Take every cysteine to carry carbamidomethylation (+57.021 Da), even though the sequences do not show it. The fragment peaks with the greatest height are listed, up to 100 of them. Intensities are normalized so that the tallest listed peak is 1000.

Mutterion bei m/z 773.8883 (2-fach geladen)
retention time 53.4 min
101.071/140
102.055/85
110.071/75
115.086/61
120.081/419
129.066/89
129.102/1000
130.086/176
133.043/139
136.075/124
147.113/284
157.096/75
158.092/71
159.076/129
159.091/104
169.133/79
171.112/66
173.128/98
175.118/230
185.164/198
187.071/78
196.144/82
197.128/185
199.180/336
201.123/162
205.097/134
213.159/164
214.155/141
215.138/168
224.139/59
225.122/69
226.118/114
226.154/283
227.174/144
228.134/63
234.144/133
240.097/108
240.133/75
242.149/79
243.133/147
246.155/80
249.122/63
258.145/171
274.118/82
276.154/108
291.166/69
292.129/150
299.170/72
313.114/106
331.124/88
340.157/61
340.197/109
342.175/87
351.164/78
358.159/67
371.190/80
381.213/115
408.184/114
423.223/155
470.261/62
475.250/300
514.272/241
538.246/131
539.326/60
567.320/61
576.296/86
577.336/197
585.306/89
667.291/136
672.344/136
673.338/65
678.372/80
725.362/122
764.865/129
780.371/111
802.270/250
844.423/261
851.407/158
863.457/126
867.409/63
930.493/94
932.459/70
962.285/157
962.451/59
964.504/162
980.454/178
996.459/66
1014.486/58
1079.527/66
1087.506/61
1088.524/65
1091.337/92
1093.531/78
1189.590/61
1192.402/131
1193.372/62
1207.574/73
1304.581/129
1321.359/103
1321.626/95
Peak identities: 102.06: E immonium; 120.08: F immonium; 129.10: y(1)-H2O; 130.09: y(1)-NH3; 147.11: y(1); 226.15: b(2); 258.15: y(2)-H2O; 276.15: y(2); 340.20: b(3); 342.18: internal NNL; 358.16: internal LED; 423.22: y(3); 538.25: y(4); 539.33: a(5); 567.32: b(5); 667.29: y(5); 725.36: y(12)^2; 780.37: y(6); 851.41: y(7); 863.46: b(8)-NH3; 962.45: y(8)-H2O; 980.45: y(8); 1093.53: y(9); 1189.59: y(10)-H2O; 1207.57: y(10); 1304.58: y(11)-NH3; 1321.63: y(11)
Likeliest peptide: PKNNLEALEDFEK (confidence 99%)
Mods: none
Calculated monoisotopic mass: 1545.7675 Da
Mass error: -3.5 ppm
Share of listed intensity explained: 35%
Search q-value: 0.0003
Taxon: Homo sapiens
Cleavage: one end was not made by the enzyme
Order taken from the database: none

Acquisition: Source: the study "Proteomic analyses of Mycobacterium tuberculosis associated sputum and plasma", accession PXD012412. Species in the dataset: Mycobacterium tuberculosis and Homo sapiens. The sample: extract: FASP tryptic digest. The proteins were cleaved with trypsin. Spectra were acquired by HCD fragmentation; the instrument was Q Exactive.